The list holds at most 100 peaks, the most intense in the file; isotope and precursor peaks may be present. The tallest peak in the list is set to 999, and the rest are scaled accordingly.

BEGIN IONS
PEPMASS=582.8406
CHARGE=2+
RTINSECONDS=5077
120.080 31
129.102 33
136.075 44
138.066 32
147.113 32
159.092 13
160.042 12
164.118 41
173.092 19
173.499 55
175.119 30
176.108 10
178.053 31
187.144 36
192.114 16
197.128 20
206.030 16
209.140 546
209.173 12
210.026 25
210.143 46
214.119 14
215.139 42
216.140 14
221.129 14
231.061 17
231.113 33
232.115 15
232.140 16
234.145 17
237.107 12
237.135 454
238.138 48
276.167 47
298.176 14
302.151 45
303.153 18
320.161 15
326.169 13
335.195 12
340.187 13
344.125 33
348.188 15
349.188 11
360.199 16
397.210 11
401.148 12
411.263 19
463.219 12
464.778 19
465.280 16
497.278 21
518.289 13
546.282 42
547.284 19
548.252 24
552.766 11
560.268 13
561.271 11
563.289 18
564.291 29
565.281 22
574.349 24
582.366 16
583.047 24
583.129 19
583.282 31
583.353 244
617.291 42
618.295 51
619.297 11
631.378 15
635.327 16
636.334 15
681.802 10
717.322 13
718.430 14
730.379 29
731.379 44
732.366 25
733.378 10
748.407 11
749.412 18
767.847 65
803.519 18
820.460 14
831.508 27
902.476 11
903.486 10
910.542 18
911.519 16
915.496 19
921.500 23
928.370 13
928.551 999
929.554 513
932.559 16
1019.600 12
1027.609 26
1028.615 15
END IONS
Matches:
1. HVPSLILETR (99%)
Intensity explained: 59%
Cleavages seen: 6 of 9
Protein match: Acetoacetyl-CoA synthetase (Aacs, Q9D2R0)
Organism: Mus musculus
Precursor neutral mass: 1163.667 Da
Order not shown by the fragments: P3-L5, L7-E8
Matched peaks:
y1+ +R: 175.119
y2+ +T: 276.167
y4+ +LE: 518.289
y5+ +I: 631.378
y8+ +PSL: 928.551
y8++: 464.778
y9+ +V: 1027.609
b2+ +HV: 237.135
y8-H2O+: 910.542
y8-NH3+: 911.519
a2+: 209.140
internal VP: 197.128
internal PSL: 298.176
internal PSLI: 411.263
a2+ iso1: 210.143
b2+ iso1: 238.138
y8++ iso1: 465.280
y8+ iso1: 929.554
y9+ iso1: 1028.615

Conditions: The sample was sourced from Mus musculus. Proteins were proteolysed with trypsin. Fragmentation: HCD; instrument: Orbitrap Fusion Lumos.